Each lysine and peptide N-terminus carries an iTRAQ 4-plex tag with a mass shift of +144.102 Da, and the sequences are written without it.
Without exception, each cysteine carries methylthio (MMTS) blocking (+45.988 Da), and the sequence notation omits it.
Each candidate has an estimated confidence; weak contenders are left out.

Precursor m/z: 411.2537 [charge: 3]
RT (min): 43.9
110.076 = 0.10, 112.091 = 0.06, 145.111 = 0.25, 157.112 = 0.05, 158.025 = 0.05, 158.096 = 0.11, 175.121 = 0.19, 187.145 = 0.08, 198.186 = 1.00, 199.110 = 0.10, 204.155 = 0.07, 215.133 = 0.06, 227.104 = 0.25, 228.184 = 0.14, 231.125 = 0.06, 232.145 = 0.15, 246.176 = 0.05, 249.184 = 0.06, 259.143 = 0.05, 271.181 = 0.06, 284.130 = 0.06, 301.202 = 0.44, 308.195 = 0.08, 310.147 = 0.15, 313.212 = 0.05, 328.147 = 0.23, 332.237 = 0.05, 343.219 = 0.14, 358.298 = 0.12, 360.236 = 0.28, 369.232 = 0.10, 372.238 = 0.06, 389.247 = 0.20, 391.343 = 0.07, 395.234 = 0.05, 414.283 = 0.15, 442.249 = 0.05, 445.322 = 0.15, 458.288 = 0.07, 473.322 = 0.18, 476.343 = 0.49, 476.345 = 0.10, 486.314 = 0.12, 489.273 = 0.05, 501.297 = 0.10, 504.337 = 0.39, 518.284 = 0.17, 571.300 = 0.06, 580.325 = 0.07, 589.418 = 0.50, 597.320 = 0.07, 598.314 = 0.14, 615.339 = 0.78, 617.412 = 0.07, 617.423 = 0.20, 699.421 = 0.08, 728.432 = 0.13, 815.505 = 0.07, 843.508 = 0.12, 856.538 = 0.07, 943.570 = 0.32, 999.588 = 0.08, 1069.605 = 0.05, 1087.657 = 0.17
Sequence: SKIPETLR [0.99]
PTMs: only the fixed ones
Monoisotopic mass: 1230.7540 Da
Intensity explained: 40%
Bonds covered: 6 of 7
Observed mass: 1230.739 Da
Matched peaks: whole tag 145.111, y1 175.121, b1 232.145, y2-NH3 271.181, int. PET 328.147, y3 389.247, a2 476.343, b2 504.337, y4 518.284, a3 589.418, y5-NH3 598.314, y5 615.339, b3 617.423, y6 728.432, b5 843.508

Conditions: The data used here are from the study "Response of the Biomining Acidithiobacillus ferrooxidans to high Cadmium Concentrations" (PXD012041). The analysed material came from Acidithiobacillus ferrooxidans ATCC 53993. Experimental condition: strain: ATCC 53993; material: cells; itraq mix: control (114), adapted to 100 mM CdSO4 (115), 60 min shock in 75 mM CdSO4 (116). The protease used was trypsin. Spectrometer: TripleTOF 5600.